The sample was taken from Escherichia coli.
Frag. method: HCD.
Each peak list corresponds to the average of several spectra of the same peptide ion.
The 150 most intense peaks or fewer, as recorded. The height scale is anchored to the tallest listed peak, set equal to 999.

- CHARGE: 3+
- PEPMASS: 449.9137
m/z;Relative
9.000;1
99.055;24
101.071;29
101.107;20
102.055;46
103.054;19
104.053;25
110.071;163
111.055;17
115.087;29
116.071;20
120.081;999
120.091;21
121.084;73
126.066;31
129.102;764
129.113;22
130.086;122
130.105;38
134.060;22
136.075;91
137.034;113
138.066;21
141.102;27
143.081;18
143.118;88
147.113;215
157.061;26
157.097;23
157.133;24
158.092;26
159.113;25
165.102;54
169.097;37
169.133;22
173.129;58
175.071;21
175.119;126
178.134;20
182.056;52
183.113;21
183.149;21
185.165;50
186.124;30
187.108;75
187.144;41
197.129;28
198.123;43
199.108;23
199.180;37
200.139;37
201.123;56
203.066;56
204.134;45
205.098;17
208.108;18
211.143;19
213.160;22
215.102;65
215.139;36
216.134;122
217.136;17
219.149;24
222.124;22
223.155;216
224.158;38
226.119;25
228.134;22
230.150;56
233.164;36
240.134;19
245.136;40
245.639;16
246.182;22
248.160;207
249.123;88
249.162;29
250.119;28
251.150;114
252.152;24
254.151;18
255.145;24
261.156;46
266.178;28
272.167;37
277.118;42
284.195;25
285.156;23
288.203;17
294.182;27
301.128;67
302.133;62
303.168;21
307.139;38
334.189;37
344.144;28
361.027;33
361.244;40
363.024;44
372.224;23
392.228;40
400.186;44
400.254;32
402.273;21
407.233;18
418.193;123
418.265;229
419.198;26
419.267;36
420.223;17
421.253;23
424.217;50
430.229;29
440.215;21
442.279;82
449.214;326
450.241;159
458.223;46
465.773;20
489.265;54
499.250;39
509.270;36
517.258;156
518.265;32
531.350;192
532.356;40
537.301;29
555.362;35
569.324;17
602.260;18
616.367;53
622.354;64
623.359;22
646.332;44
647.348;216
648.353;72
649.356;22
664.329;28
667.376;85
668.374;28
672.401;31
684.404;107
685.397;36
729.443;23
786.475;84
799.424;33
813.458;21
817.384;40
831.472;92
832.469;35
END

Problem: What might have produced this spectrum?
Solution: SKSDVFH(ox)LGLTK (prob. 0.99)

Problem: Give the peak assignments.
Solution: y1 147.11, y2 248.16, y3 361.24, y4 418.27, y5 531.35, y5++ 266.18, y6 684.40, y7 831.47, y8++ 465.77, b2 216.13, b3 303.17, b4 418.19, b5 517.26, b6 664.33, b7 817.38, y1-H2O 129.10, y1-NH3 130.09, y2-H2O 230.15, y2-NH3++ 116.07, y4-H2O 400.25, y4-NH3++ 201.12, y6-NH3 667.38, y6-NH3++ 334.19, y7-H2O 813.46, y7-H2O++ 407.23, b2-H2O 198.12, b2-NH3 199.11, b3-H2O 285.16, b3-H2O++ 143.08, b4-H2O 400.19, b5-H2O 499.25, a5 489.27, internal SD-CO 175.07, internal DV-CO 187.11, internal LT-CO 187.14, internal LT-H2O 197.13, internal SD 203.07, internal DV 215.10, internal LT 215.14, internal LGL 284.20, internal FH(ox) 301.13, internal SDV 302.13, internal KSDV 430.23, imm K 101.11, imm H 110.07, imm F 120.08, imm F isotope 121.08, y1-H2O isotope 130.11, b2 isotope 217.14, y2 isotope 249.16, b4 isotope 419.20, y4 isotope 419.27, b5 isotope 518.27, y5 isotope 532.36, y6-NH3 isotope 668.37, y6 isotope 685.40, y7 isotope 832.47

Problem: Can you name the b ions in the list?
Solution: b2, b3, b4, b5, b6 and b7.

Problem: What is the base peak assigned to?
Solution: Assignment for m/z 120.081: imm F, i.e. the immonium ion of phenylalanine.

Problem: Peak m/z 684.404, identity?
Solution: For m/z 684.404, the assignment is y6: the last 6 residues (HLGLTK), charge 1+.

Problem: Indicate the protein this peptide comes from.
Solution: Uridine phosphorylase (udp, P12758), residues 2 to 13.